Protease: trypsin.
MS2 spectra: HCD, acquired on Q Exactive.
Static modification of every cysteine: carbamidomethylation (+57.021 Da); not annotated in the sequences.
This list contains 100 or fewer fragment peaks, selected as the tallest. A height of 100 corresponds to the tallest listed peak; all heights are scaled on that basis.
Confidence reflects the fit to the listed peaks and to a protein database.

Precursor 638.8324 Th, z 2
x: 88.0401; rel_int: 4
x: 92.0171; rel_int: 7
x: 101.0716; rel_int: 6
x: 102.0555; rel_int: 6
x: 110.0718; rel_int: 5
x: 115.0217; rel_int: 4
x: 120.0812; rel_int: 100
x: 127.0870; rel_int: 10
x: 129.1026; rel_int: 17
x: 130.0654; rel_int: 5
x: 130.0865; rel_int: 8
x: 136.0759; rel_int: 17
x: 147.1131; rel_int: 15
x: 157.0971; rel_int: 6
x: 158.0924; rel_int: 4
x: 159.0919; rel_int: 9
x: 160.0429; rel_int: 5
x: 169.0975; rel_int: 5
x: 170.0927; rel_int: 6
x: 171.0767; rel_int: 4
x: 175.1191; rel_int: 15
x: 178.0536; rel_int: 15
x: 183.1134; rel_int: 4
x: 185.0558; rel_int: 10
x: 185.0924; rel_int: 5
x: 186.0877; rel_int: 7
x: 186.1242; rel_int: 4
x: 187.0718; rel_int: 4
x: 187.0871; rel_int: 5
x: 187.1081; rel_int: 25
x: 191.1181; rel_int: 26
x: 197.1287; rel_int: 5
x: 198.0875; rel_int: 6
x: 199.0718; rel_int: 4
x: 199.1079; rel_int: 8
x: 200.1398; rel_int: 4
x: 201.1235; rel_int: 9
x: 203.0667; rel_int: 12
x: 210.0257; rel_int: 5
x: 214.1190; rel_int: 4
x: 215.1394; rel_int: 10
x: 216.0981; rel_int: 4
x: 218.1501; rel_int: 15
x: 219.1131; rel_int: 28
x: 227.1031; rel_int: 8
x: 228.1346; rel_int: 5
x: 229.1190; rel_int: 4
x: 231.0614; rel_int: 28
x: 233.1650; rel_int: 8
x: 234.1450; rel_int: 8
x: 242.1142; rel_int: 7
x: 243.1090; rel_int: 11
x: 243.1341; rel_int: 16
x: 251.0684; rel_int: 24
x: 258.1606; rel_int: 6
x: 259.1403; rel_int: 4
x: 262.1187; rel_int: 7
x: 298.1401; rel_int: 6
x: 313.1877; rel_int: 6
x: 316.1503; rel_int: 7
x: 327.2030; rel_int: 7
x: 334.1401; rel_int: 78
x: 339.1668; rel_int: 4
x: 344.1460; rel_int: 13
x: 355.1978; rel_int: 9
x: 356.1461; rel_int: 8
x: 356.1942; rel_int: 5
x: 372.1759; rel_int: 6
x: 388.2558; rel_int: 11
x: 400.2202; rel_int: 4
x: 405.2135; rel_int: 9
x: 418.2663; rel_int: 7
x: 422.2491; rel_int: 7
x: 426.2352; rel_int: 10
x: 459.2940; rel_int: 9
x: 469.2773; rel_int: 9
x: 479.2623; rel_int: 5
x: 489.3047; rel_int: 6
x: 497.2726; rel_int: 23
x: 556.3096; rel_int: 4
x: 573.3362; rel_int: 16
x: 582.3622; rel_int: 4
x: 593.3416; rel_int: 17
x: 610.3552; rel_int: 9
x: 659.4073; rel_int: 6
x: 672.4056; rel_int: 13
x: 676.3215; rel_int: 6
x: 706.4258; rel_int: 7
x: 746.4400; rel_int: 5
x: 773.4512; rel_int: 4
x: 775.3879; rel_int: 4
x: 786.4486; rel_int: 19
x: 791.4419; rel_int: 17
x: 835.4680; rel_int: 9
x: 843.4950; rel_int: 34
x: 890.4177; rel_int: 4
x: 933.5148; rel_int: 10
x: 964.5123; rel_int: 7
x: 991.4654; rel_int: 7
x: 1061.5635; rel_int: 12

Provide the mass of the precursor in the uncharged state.
1275.650 Da = 2 × (m/z − 1.00728).

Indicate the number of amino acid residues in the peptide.
Residue count: 12.

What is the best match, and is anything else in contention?
DDLFNVNAGIAK (99%)

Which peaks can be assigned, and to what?
a1 at 88.0401, imm(F) at 120.0812, y1-H2O at 129.1026, y1-NH3 at 130.0865, y1 at 147.1131, y2-H2O at 200.1398, y2-NH3 at 201.1235, a2 at 203.0667, y2 at 218.1501, b2 at 231.0614, int. NAG at 243.1090, int. AGIA at 313.1877, a3 at 316.1503, b3 at 344.1460, int. NAGI at 356.1942, y4 at 388.2558, y5 at 459.2940, y6-NH3 at 556.3096, y6 at 573.3362, y7 at 672.4056, y8 at 786.4486, y9 at 933.5148

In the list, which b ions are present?
b2 and b3.

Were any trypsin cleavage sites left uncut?
Missed cleavages: none.